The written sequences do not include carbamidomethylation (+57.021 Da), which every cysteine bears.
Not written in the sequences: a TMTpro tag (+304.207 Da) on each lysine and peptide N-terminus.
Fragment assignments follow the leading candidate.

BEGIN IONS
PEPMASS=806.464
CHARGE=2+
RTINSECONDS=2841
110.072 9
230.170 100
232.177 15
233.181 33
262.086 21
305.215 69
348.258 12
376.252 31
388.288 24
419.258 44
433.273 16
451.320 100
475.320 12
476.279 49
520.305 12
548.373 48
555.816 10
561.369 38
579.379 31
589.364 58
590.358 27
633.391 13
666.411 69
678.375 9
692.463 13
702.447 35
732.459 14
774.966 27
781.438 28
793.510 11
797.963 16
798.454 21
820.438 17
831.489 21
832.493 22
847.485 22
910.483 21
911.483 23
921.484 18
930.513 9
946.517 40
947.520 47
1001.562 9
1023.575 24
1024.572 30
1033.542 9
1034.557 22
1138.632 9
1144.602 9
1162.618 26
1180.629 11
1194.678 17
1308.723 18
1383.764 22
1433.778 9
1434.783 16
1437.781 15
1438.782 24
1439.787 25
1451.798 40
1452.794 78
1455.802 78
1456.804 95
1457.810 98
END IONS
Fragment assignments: 305.215 cleaved tag, 419.258 b1, 451.320 y1, 476.279 b2, 561.369 a3, 579.379 y2, 589.364 b3, 666.411 y3, 702.447 b4, 781.438 y4, 831.489 b5, 832.493 b5 M+1, 910.483 y5, 911.483 y5 M+1, 946.517 b6, 947.520 b6 M+1, 1033.542 b7
Shortlist:
1. NGILEDSQK, probability 99%
Modifications: only the fixed ones
Molecular formula: C57[13C]14H120N14[15N]4O23
Bond coverage: 8 of 8
Protein match: Zinc finger CCCH domain-containing protein 13 (ZC3H13, Q5T200)
Taxon: Homo sapiens
Observed mass: 1610.913 Da

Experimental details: Sample details: organism: Homo sapiens; influenza A virus; strain: A549; material: cells; fraction: F13. The digesting enzyme was trypsin. Which fragmentation method? HCD.